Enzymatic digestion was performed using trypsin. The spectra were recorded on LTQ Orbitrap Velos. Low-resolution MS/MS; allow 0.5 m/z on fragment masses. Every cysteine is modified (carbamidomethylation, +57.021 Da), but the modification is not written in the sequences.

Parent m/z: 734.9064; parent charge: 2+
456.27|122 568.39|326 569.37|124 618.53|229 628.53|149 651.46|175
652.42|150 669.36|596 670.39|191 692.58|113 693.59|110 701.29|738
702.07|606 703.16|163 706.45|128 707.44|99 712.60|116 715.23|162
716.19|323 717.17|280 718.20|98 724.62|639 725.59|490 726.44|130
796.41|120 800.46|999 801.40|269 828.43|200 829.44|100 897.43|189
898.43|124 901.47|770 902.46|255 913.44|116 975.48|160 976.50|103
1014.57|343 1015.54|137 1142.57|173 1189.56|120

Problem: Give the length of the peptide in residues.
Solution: 14 residues in total.

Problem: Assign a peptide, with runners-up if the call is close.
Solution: GGVIQLTPQTEAVR
Conf.: 99%
Lower-ranked matches: none

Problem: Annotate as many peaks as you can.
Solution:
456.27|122 [y4-H2O+] 568.39|326 [b6+] 569.37|124 [b6+ 13C] 618.53|229 [unassigned] 628.53|149 [y11++] 651.46|175 [b7-H2O+]
652.42|150 [unassigned] 669.36|596 [b7+] 670.39|191 [b7+ 13C] 692.58|113 [unassigned] 693.59|110 [unassigned] 701.29|738 [unassigned]
702.07|606 [unassigned] 703.16|163 [unassigned] 706.45|128 [y13++] 707.44|99 [unassigned] 712.60|116 [unassigned] 715.23|162 [unassigned]
716.19|323 [unassigned] 717.17|280 [unassigned] 718.20|98 [unassigned] 724.62|639 [unassigned] 725.59|490 [unassigned] 726.44|130 [unassigned]
796.41|120 [unassigned] 800.46|999 [y7+] 801.40|269 [y7+ 13C] 828.43|200 [unassigned] 829.44|100 [unassigned] 897.43|189 [unassigned]
898.43|124 [unassigned] 901.47|770 [y8+] 902.46|255 [y8+ 13C] 913.44|116 [unassigned] 975.48|160 [unassigned] 976.50|103 [unassigned]
1014.57|343 [y9+] 1015.54|137 [y9+ 13C] 1142.57|173 [y10+] 1189.56|120 [unassigned]

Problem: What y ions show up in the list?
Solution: y7, y8, y9, y10, y11 and y13.